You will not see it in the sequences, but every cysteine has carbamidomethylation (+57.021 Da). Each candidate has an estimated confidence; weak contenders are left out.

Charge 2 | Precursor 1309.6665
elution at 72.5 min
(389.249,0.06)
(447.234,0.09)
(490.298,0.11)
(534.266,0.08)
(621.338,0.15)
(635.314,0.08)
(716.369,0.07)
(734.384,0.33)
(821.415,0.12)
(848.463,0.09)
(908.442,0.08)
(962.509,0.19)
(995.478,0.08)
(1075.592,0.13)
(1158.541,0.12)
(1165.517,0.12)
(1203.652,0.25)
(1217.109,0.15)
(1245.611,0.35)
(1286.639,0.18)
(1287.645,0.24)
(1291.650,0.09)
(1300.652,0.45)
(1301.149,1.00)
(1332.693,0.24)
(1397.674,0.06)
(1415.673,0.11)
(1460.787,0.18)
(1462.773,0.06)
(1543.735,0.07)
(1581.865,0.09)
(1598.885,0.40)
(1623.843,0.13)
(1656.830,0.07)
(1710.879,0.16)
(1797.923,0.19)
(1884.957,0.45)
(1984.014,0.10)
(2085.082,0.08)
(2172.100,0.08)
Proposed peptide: KGGGFSTVSSSYKEQLNNLMTTLR (confidence 99%)
Molecular formula: C112H184N32O38S
Theoretical neutral mass: 2617.3170 Da
Matched intensity: 89%
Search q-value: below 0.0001
Observed mass: 2617.318 Da
Order not fixed by the main ion series: G3-F5, N18-L19, T22-R24
Interpreted peaks: 389.249 is y3+, 447.234 is b5+, 490.298 is y4+, 534.266 is b6+, 621.338 is y5+, 635.314 is b7+, 716.369 is b8-H2O+, 734.384 is b8+, 821.415 is b9+, 848.463 is y7+, 908.442 is b10+, 962.509 is y8+, 995.478 is b11+, 1075.592 is y9+, 1158.541 is b12+, 1203.652 is y10+, 1217.109 is y22++, 1245.611 is y23++, 1286.639 is b13+, 1287.645 is b13+ M+1, 1300.652 is p-H2O++, 1301.149 is p-NH3++, 1332.693 is y11+, 1397.674 is b14-H2O+, 1415.673 is b14+, 1460.787 is y12+, 1543.735 is b15+, 1623.843 is y13+, 1656.830 is b16+, 1710.879 is y14+, 1797.923 is y15+, 1884.957 is y16+, 1984.014 is y17+, 2085.082 is y18+, 2172.100 is y19+

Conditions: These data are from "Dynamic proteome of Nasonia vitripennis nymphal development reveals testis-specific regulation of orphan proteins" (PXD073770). Material from Nasonia vitripennis was analysed. Digested with trypsin. Mass spectrometer used: Q Exactive HF.